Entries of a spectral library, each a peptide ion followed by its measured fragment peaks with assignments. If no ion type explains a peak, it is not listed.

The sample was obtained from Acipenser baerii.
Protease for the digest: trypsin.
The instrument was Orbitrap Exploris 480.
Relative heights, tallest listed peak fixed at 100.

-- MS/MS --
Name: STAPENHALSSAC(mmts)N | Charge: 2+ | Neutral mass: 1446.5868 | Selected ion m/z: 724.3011
                mz Relative intensity         Annotation
           133.061                100                 y1
           282.060                 86                 y2
           171.076                 62             b2-H2O
           110.071                 51         H immonium
          1188.476                 49                y11
           242.114                 47             b3-H2O
          1148.532                 42            b12-H2O
           921.442                 41                 b9
           265.031                 38             y2-NH3
          1166.543                 37                b12
           662.327                 34    internal-PENHAL
          1077.498                 31            b11-H2O
           808.363                 26                 b8
           549.243                 23     internal-PENHA
           209.103                 22        internal-HA
          1008.482                 17                b10
           990.464                 16            b10-H2O
          1315.557                 15                b13
           189.087                 15                 b2
           161.092                 11                 a2
           353.096                  8                 y3
           341.147                  7       internal-PEN
           228.098                  6   internal-SSA-H2O
           193.046                  5 internal-AC(mmts)-CO
           159.077                  5        internal-SA
           246.108                  5       internal-SSA
           102.055                  4         E immonium
           221.040                  4  internal-AC(mmts)
How sure: almost certain

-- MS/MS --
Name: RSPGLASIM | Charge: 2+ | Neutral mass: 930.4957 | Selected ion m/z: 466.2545
                mz Relative intensity         Annotation
           669.368                100                 b7
           651.357                 91             b7-H2O
           754.457                 56                 a8
           150.058                 49                 y1
           511.298                 33                 b5
           582.335                 32                 b6
           641.372                 29                 a7
           104.053                 20         M immonium
           782.451                 19                 b8
           398.217                 17                 b4
           554.339                 12                 a6
           173.128                 11     internal-SI-CO
           263.142                  9                 y2
           201.123                  7        internal-SI
           483.302                  7                 a5
           141.065                  6    internal-AS-H2O
           244.140                  3                 b2
           227.115                  2             b2-NH3
           159.076                  1        internal-AS
How sure: almost certain

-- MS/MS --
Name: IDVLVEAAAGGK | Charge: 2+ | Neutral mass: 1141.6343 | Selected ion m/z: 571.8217
                mz Relative intensity         Annotation
           702.379                100                 y8
           229.118                 79                 b2
           815.462                 68                 y9
           603.311                 65                 y7
           328.186                 59                 b3
           201.123                 44                 a2
          1029.556                 35                y11
           474.263                 33                 y6
           187.106                 30             y2-NH3
           261.155                 28                 y3
           506.769                 19          y11-NH3²⁺
           204.134                 16                 y2
How sure: almost certain